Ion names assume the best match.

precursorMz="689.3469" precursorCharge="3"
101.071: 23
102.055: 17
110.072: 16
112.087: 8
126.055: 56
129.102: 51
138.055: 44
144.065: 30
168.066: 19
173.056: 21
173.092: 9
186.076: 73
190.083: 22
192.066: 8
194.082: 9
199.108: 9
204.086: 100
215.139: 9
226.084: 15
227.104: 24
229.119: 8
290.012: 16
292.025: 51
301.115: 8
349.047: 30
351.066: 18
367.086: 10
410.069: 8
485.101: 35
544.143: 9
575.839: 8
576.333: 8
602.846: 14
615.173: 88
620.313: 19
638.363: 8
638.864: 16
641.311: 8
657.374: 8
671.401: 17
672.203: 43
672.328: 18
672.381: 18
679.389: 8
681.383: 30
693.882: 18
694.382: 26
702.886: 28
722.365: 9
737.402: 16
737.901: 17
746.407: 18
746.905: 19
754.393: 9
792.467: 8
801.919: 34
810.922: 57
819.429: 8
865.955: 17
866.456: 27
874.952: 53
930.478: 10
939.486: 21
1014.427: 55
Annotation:
101.071,immonium Q
102.055,a1
110.072,immonium H
112.087,immonium R-NH3
173.056,y2-NH3
173.092,a2
190.083,y2
301.115,y3-NH3
602.846,b10^2
638.363,b11^2
693.882,b12-H2O^2
694.382,b12-NH3^2
702.886,b12^2
722.365,b6
737.402,b13-H2O^2
737.901,b13-H2O^2 13C
746.407,b13^2
746.905,b13^2 13C
801.919,b14-H2O^2
810.922,b14^2
819.429,y14^2
865.955,b15-H2O^2
866.456,b15-H2O^2 13C
874.952,b15^2
930.478,b16-NH3^2
Best hit: EAIDRHQKLLAESEQQNG
Posterior probability: 99%
Modifications: none; Protein match: ATP synthase F1 subunit epsilon (LOC103517300, A0A1S3DF84); Protein positions: 93-110; Residues whose order the peaks leave open: E1-D4, R5-H6, Q7-L10, N17-G18

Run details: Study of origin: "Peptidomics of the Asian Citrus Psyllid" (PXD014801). The biological material was derived from Diaphorina citri. No protease was added before measurement. Instrument of acquisition: Orbitrap Fusion Lumos.